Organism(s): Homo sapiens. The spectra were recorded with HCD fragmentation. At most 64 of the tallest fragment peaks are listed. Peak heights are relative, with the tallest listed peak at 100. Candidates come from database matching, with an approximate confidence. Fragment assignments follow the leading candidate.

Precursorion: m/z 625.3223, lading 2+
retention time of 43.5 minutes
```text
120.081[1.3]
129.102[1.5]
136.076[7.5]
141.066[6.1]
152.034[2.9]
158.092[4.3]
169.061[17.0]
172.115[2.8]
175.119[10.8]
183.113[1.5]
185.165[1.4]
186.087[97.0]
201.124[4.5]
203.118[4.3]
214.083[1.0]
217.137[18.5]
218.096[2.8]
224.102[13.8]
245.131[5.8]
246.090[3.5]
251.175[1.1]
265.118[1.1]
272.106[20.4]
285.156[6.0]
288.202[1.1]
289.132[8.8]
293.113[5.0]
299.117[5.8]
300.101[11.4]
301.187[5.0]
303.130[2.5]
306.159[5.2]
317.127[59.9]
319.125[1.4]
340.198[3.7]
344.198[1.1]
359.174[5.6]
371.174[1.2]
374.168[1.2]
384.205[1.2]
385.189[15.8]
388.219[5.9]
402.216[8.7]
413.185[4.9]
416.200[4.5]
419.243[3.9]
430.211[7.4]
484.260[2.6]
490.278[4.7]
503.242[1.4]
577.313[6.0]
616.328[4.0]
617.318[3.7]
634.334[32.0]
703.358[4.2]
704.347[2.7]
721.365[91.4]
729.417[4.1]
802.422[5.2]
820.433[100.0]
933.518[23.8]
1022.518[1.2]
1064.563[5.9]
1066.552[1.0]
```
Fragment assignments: 820.433 [y8] | 186.087 [b2] | 721.365 [y7] | 317.127 [b3] | 634.334 [y6] | 933.518 [y9] | 217.137 [internal-MI-CO] | 169.061 [b2-NH3] | 300.101 [b3-NH3] | 175.119 [y1] | 289.132 [a3] | 402.216 [y3-NH3] | 430.211 [b4] | 577.313 [y5] | 1064.563 [y10] | 299.117 [b3-H2O] | 245.131 [internal-MI] | 359.174 [internal-NMI] | 306.159 [y2] | 802.422 [y8-H2O] | 413.185 [b4-NH3] | 490.278 [y4] | 158.092 [a2] | 703.358 [y7-H2O] | 419.243 [y3] | 246.090 [internal-NM] | 218.096 [internal-NM-CO] | 303.130 [internal-SGSA] | 344.198 [internal-MIV]
Putative peptide: ANMIVSGSAIMR
Certainty: very high, 99%
Modifications: none; Elemental formula: C51H92N16O16S2; Calculated mass: 1248.6319 Da; Explained intensity: 80%; Backbone bonds with an ion: 10 of 11; Organism: Homo sapiens; Order taken from the database: A1-N2